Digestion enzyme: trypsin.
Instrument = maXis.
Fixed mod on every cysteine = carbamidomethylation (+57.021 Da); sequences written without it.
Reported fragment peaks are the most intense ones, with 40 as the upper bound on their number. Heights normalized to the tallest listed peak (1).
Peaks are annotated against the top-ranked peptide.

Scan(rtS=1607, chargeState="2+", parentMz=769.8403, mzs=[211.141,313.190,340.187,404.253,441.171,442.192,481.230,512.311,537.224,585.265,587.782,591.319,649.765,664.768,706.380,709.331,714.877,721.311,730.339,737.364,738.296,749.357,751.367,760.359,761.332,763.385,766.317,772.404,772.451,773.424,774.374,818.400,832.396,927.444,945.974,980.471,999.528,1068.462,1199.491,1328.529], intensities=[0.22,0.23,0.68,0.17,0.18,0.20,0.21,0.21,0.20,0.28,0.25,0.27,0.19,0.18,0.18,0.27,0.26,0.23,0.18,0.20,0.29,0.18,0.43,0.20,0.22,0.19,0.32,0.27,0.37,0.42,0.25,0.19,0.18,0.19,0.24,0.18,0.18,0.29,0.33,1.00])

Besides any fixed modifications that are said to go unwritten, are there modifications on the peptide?
No reportable modification.

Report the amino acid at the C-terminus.
That is lysine (K).

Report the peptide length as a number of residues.
13 residues long.

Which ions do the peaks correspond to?
  404.25 y3+
  751.37 y6+
  1068.46 y9+
  1199.49 y10+
  1328.53 y11+
  664.77 y11++
  721.31 y12++
  211.14 b2+
  340.19 b3+
  761.33 precursor-NH3++

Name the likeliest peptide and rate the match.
{"PIEMDSDMTDKEK": "99%"}

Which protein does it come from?
Protein TOC75-3, chloroplastic (TOC75-3, Q9STE8), residues 267 to 279 (not unique: other genes encoding it, 3).

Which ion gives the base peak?
The m/z 1328.529 peak is y11+, meaning the last 11 residues (EMDSDMTDKEK), charge 1+.

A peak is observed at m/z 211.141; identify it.
What appears at m/z 211.141 is b2+, namely the first 2 residues (PI), charge 1+.